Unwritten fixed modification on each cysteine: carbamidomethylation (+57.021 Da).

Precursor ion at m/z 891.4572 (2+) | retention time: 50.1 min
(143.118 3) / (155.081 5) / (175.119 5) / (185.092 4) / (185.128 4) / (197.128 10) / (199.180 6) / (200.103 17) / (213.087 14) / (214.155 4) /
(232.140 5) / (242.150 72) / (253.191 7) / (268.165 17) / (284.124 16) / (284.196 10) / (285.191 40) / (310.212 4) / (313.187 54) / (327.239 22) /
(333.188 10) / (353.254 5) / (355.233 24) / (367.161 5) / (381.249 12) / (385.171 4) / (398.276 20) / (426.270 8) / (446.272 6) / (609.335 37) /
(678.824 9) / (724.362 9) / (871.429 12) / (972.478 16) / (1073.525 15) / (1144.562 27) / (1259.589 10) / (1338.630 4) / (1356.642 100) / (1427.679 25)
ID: AGLIAPDATTFDYITGR
Estimated probability: 0.99
PTMs: none
Calculated monoisotopic mass: 1780.8996 Da
Intensity explained: 73%
Backbone bonds with an ion: 14 of 16
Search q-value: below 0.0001
Source protein: 3-isopropylmalate dehydratase large subunit (leuC, B6ELJ8)
Precursor neutral mass: 1780.900 Da
Residues whose order the peaks leave open: A1-L3
Assignments: 175.119 -> y1, 185.092 -> internal PD-CO, 185.128 -> internal IA, 213.087 -> internal PD, 214.155 -> a3, 232.140 -> y2, 242.150 -> b3, 284.124 -> internal APD, 284.196 -> internal GLI, 327.239 -> a4, 333.188 -> y3, 355.233 -> b4, 385.171 -> internal PDAT, 398.276 -> a5, 426.270 -> b5, 446.272 -> y4, 609.335 -> y5, 678.824 -> y12(2+), 724.362 -> y6, 871.429 -> y7, 972.478 -> y8, 1073.525 -> y9, 1144.562 -> y10, 1259.589 -> y11, 1338.630 -> y12-H2O, 1356.642 -> y12, 1427.679 -> y13

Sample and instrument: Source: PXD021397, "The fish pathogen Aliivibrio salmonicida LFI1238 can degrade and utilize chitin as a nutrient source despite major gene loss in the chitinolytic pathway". The biological source of the sample is Aliivibrio salmonicida LFI1238. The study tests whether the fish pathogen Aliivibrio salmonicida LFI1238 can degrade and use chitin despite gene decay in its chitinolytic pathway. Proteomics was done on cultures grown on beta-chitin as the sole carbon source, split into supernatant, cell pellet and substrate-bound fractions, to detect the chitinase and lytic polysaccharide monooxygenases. Experimental condition: strain: LFI1238; medium: minimal medium with 1% beta-chitin as sole carbon source; time: mid-exponential phase. The protease used was trypsin. Mass spectrometer Q Exactive, fragmentation HCD.